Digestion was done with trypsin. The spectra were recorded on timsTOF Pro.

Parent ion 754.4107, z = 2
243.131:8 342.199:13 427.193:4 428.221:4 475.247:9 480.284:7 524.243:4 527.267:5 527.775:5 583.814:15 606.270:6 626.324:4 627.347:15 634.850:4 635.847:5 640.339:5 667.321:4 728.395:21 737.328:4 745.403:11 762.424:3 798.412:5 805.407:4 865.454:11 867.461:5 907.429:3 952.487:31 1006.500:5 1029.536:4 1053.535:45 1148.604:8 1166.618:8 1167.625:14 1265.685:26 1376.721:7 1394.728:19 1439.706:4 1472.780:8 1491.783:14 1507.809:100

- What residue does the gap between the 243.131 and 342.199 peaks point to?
  The two peaks differ by 99.068; this matches valine (V), residue mass 99.068.

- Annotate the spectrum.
  b2 (243.131), b3 (342.199), int TSHT (427.193), y4 (480.284), y9 2+ (527.267), y10 2+ (583.814), y5 (627.347), y6 (728.395), p-H2O 2+ (745.403), y7 (865.454), y8 (952.487), y9 (1053.535), y10-H2O (1148.604), y10 (1166.618), y11 (1265.685), y12-H2O (1376.721), y12 (1394.728), p (1507.809)

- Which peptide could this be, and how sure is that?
  LEVLTSHTFYGLK
Confidence: 99%
Could also be: nothing close

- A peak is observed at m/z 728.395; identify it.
  The signal at m/z 728.395 corresponds to y6, namely the last 6 residues (TFYGLK), charge 1+.

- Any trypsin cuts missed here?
  No.

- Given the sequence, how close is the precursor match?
  The m/z should be 754.4114 in theory, so the error is -0.9 ppm.

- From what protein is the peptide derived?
  Insulin-like growth factor-binding protein complex acid labile subunit (LOC110538281, A0A8C7R9X2, Oncorhynchus mykiss), residues 439 to 451 (not unique: other genes encoding it, 6).